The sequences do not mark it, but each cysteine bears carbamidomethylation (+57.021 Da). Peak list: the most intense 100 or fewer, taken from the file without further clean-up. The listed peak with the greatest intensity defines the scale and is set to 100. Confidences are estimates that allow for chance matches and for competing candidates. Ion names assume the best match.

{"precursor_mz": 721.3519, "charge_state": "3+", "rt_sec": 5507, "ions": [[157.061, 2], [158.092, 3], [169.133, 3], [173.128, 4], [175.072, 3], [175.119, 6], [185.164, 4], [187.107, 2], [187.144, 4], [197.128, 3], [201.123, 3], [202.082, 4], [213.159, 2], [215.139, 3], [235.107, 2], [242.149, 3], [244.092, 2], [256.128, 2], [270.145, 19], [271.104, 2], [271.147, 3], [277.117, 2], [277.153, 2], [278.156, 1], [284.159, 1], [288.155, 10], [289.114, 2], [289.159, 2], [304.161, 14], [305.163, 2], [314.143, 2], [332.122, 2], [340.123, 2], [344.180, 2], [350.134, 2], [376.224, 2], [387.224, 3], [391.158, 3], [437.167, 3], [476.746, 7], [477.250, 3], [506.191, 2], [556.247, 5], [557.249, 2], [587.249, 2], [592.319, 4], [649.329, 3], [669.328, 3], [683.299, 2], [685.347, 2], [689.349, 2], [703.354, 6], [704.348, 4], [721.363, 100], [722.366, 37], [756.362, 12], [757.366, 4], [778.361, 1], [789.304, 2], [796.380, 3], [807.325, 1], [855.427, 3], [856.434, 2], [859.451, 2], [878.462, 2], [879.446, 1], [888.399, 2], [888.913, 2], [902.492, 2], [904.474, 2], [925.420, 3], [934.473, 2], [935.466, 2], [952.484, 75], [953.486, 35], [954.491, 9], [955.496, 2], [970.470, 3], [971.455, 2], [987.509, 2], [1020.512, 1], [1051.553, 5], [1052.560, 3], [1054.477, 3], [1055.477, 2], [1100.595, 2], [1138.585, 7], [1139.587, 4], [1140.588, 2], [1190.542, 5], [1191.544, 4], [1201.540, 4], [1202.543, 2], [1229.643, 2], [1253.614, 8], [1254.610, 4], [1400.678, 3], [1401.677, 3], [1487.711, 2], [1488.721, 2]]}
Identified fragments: 175.119 is y1 +R | 304.161 is y2 +E | 556.247 is y4 +HD | 669.328 is y5 +L | 756.362 is y6 +S | 855.427 is y7 +V | 952.484 is y8 +P | 476.746 is y8²⁺ | 1051.553 is y9 +V | 1138.585 is y10 +S | 1253.614 is y11 +D | 1400.678 is y12 +F | 1487.711 is y13 +S | 175.072 is b2 +SS | 288.155 is b3 +I | 387.224 is b4 +V | 158.092 is y1-NH3 | 934.473 is y8-H2O | 935.466 is y8-NH3 | 157.061 is b2-H2O | 270.145 is b3-H2O | 169.133 is int. VP-CO | 173.128 is int. SI-CO | 185.164 is int. IV-CO | 187.107 is int. VS | 197.128 is int. VP | 201.123 is int. SI | 202.082 is int. SN | 213.159 is int. IV | 235.107 is int. SF | 271.104 is int. SNS-H2O | 284.159 is int. SVP | 289.114 is int. SNS | 332.122 is int. SFD-H2O | 350.134 is int. SFD | 437.167 is int. SSFD | 649.329 is int. PVSLHD | 271.147 is b3-H2O iso1 | 289.159 is b3 iso1 | 305.163 is y2 iso1 | 477.250 is y8²⁺ iso1 | 557.249 is y4 iso1 | 757.366 is y6 iso1 | 856.434 is y7 iso1 | 953.486 is y8 iso1 | 954.491 is y8 iso2 | 955.496 is y8 iso3 | 1052.560 is y9 iso1 | 1139.587 is y10 iso1 | 1140.588 is y10 iso2 | 1254.610 is y11 iso1 | 1401.677 is y12 iso1 | 1488.721 is y13 iso1
Ranking:
- SSIVSNSSFDSVPVSLHDER, secure
Elemental formula: C91H144N26O35; Calculated monoisotopic mass: 2161.0287 Da; Error: +2.4 ppm; Intensity explained: 57%; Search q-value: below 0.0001; Protein: Rap guanine nucleotide exchange factor 2 (Rapgef2, Q8CHG7); Protein's organism: Mus musculus; Observed mass: 2161.034 Da

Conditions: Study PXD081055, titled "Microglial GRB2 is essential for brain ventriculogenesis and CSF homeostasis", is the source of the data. The sample material stems from Mus musculus. Experimental condition: material: whole brain; genotype: wild type (Grb2 fl/fl control). The enzyme used for digestion was trypsin. Acquisition details: instrument Q Exactive Plus, fragmentation HCD.